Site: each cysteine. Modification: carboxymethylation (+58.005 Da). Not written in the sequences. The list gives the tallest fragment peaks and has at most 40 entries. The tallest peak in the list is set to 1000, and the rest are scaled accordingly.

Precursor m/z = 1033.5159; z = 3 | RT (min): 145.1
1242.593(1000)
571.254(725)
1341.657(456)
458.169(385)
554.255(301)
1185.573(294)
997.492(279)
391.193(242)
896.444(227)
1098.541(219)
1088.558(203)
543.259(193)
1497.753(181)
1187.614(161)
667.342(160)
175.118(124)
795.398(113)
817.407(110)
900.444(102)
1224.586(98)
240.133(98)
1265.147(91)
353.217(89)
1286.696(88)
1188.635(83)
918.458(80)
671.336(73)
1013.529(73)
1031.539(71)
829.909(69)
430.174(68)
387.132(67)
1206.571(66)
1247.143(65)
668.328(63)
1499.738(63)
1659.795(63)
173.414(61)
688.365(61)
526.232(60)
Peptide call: GCPAALPLSNLYETLGVVGSTTTQLYTDR
Confidence: almost certain
Close rivals: -
Modified residues: only the fixed ones
Calculated monoisotopic mass: 3097.5278 Da
Precursor mass error: -0.6 ppm
Backbone bonds with an ion: 15 of 28
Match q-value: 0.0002
Protein: Transforming growth factor-beta-induced protein ig-h3 (TGFBI, Q15582)
Residues: 96-124
Organism: Homo sapiens
Peak assignments: {"y1": 175.118, "internal PAA": 240.133, "internal PAAL": 353.217, "b4": 387.132, "y3": 391.193, "a5": 430.174, "b5": 458.169, "a6": 543.259, "y4": 554.255, "b6": 571.254, "y5": 667.342, "y12²⁺": 671.336, "internal PLSNLY": 688.365, "y6": 795.398, "y7": 896.444, "y8": 997.492, "y9": 1098.541, "y10": 1185.573, "y11-H2O": 1224.586, "y11": 1242.593, "y12": 1341.657, "y14": 1497.753}

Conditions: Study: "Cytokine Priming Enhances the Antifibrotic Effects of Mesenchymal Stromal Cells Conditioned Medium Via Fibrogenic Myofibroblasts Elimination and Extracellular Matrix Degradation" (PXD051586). The specimen is from Homo sapiens. Conditions of this sample: strain: adipose-derived mesenchymal stromal cells; material: conditioned medium; treatment: none (resting); extract: proteins retained on 3 kDa filter. Protease used: trypsin. Acquisition instrument: Orbitrap Fusion.